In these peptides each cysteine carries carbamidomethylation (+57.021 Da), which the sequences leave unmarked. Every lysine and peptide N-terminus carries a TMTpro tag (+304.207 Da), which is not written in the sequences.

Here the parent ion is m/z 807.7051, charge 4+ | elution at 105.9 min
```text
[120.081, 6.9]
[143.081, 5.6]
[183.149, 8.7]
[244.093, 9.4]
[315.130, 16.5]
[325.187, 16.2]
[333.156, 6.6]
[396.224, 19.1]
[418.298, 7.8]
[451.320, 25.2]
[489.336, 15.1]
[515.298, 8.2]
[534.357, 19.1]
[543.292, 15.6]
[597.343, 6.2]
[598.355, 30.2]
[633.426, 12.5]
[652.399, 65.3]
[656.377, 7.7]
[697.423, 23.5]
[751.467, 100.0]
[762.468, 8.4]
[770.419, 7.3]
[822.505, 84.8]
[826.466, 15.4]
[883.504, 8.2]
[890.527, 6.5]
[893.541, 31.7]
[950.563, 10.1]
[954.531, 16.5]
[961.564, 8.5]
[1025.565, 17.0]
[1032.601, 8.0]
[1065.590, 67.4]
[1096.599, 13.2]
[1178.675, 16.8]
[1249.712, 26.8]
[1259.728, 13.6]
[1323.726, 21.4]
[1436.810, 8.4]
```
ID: LAYVAAGDLAPINAFIGGLAAQEVM[Oxidation]K, probability 99%
Modifications: oxidation on M25; Chemical formula: C135[13C]14H241N31[15N]4O41S; Calculated mass: 3226.7921 Da; Error: -0.3 ppm; Share of listed intensity explained: 95%; Bonds covered: 19 of 25; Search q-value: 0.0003; Organism: Rattus norvegicus; Neutral mass: 3226.791 Da
Peak identities:
b4: 751.467
b5: 822.505
b8: 1065.590
b3: 652.399
b6: 893.541
y2: 598.355
b10: 1249.712
y1: 451.320
y3: 697.423
y10: 1323.726
internal APIN: 396.224
y2-CH4SO: 534.357
y6: 1025.565
b9: 1178.675
internal AAGD: 315.130
y5: 954.531
internal PIN: 325.187
internal PINAF: 543.292
y4: 826.466
b2: 489.336
y10-CH4SO: 1259.728
y7: 1096.599
y3-CH4SO: 633.426
b7: 950.563
internal AGD: 244.093
y6-CH4SO: 961.564
y11: 1436.810
y4-CH4SO: 762.468
y7-CH4SO: 1032.601
b1: 418.298
internal PINAFI: 656.377
Imm-F: 120.081
internal NAF: 333.156
y5-CH4SO: 890.527
internal AA: 143.081

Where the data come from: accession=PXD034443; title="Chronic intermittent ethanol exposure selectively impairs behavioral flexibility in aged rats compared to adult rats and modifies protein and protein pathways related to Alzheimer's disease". Sampled organism(s): Rattus norvegicus. Sample details: material: hippocampus; time: young adult (8 weeks old at start); tmt mix: ethanol gavage and water gavage rats; fraction: 19. Protein digestion was performed with trypsin. Which instrument? Q Exactive HF.